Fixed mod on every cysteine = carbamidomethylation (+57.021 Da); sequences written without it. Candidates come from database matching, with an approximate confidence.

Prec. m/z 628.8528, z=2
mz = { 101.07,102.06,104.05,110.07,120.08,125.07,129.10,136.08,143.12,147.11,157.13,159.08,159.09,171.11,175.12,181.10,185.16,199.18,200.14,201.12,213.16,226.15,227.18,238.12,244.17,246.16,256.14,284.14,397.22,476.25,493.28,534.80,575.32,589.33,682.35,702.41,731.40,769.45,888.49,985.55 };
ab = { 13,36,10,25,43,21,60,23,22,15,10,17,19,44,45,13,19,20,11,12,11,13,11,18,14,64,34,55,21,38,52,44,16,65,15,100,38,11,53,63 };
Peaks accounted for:
* 102.06 = imm(E)
* 143.12 = a2
* 159.08 = internal GT
* 159.09 = imm(W)
* 171.11 = b2
* 175.12 = y1
* 199.18 = internal LL-CO
* 227.18 = internal LL
* 244.17 = a3
* 246.16 = y2
* 256.14 = internal PW-CO
* 284.14 = internal PW
* 397.22 = internal PWL
* 476.25 = y4
* 493.28 = y8²⁺
* 534.80 = y9-H2O²⁺
* 589.33 = y5
* 702.41 = y6
* 888.49 = y7
* 985.55 = y8
Candidate peptides:
1) LGTPWLLTEAR - 99%
Modified residues: none
Calculated monoisotopic mass: 1255.6925 Da
Error: -1.1 ppm
Share of listed intensity explained: 67%
Bond coverage: 8 of 10

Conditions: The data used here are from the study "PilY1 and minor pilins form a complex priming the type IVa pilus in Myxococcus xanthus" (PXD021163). Sample origin: Myxococcus xanthus DK 1622. Conditions of this sample: strain: DK1622 derivative. Peptides were produced with trypsin as the protease. Mass spectrometer: Q Exactive.